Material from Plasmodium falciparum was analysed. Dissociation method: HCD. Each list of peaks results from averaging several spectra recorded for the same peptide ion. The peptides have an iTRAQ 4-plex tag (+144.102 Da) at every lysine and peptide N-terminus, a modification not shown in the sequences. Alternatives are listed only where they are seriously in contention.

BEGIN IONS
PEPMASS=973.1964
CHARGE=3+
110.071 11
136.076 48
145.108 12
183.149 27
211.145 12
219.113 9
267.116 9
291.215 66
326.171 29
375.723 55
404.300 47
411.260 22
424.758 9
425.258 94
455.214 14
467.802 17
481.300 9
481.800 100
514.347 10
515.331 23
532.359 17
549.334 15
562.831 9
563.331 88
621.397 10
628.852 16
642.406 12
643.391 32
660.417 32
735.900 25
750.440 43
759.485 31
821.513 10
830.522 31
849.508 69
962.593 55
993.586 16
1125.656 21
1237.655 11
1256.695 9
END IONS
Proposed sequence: KGFEVIYMVDPIDEYAVQQLK, almost certain, 99%
PTMs: only the fixed ones; Formula: C127[13C]9H213N28[15N]3O37S; Cleavages seen: 15 of 20
Identified fragments: {"481.800": "b6^2", "425.258": "b5^2", "563.331": "b7^2", "849.508": "b5", "291.215": "y1", "375.723": "b4^2", "962.593": "b6", "136.076": "imm. Y", "404.300": "y2", "750.440": "b4", "660.417": "y4", "643.391": "y4-NH3", "830.522": "y6", "759.485": "y5", "326.171": "internal-DPI", "183.149": "internal-PI-CO", "735.900": "b10^2", "515.331": "y3-NH3", "1125.656": "b7", "532.359": "y3", "628.852": "b8^2", "993.586": "y7", "455.214": "internal-PIDE", "642.406": "y4-H2O", "211.145": "internal-PI", "145.108": "whole tag", "1237.655": "y9", "514.347": "y3-H2O", "821.513": "a5", "621.397": "b3", "1256.695": "b8"}